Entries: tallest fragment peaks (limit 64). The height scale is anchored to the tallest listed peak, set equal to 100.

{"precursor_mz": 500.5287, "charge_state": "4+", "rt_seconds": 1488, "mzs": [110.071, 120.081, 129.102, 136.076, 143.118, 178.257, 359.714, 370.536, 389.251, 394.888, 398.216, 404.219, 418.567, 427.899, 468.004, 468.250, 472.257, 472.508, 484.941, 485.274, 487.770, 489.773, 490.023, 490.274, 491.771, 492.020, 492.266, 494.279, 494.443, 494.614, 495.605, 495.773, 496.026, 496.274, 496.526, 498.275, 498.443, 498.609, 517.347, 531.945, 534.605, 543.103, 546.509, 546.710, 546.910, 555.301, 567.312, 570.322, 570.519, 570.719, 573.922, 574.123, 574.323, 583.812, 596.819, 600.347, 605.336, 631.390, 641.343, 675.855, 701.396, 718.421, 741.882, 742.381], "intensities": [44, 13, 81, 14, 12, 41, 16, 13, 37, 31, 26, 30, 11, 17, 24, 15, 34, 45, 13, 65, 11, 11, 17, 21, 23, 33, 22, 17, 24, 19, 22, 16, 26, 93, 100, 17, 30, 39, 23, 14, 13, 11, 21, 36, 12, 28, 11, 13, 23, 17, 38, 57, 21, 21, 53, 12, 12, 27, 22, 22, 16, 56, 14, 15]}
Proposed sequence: YRRRLSYNTASNKTRL (prob. 0.90)
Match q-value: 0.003
Species: Homo sapiens
Order taken from the database: Y1-Y7, T14-L16
Fragment assignments: 136.076 -> Y immonium, 359.714 -> y6²⁺, 370.536 -> b8³⁺, 389.251 -> y3, 404.219 -> b9³⁺, 427.899 -> b10³⁺, 489.773 -> b7-NH3²⁺, 496.026 -> prec-H2O⁴⁺, 496.274 -> prec-NH3⁴⁺, 496.526 -> prec-NH3⁴⁺+i, 498.275 -> b7²⁺, 517.347 -> y4, 555.301 -> b8²⁺, 596.819 -> b9-H2O²⁺, 631.390 -> y5, 641.343 -> b10²⁺, 675.855 -> b11-H2O²⁺, 701.396 -> y6-NH3, 718.421 -> y6, 741.882 -> b12²⁺, 742.381 -> b12²⁺+i

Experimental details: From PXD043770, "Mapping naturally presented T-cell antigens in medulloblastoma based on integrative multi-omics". The biological source of the sample is Homo sapiens. Digestion: none; peptides measured without protease treatment. The fragmentation method was HCD, and the measurements were made on Orbitrap Fusion Lumos.